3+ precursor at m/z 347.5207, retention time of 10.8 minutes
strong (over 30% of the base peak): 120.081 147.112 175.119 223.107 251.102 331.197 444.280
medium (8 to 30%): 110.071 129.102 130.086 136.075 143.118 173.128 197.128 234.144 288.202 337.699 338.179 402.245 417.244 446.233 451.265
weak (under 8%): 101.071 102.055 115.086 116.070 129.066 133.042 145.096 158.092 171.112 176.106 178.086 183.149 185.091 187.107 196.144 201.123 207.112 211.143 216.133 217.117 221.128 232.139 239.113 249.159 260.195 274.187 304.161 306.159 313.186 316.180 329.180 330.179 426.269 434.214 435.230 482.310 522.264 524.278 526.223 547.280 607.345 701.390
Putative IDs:
1) TTHEGINLR (90%)
Mods: none | Monoisotopic mass: 1039.5411 Da | Precursor error: -0.8 ppm | Share of listed intensity explained: 12% | Residues the ladder does not order: T1-H3, E4-G5
Matched peaks: 175.119 -> y1 | 402.245 -> y3 | 110.071 -> immonium H | 288.202 -> y2 | 158.092 -> y1-NH3 | 185.091 -> b2-H2O | 701.390 -> y6 | 102.055 -> immonium E | 526.223 -> b5

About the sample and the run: Organism of origin: Arabidopsis thaliana. Anthers at flower stages 12-15 were collected; proteins were immunoprecipitated via the FLAG or GFP tag and analysed by LC-MS/MS on an LTQ instrument. Experimental condition: material: anthers; time: flower stage 12-15; genotype: wild type; extract: anti-FLAG immunoprecipitation. Peptides were produced with trypsin as the protease. Peptides were fragmented with HCD and the spectra were recorded on LTQ.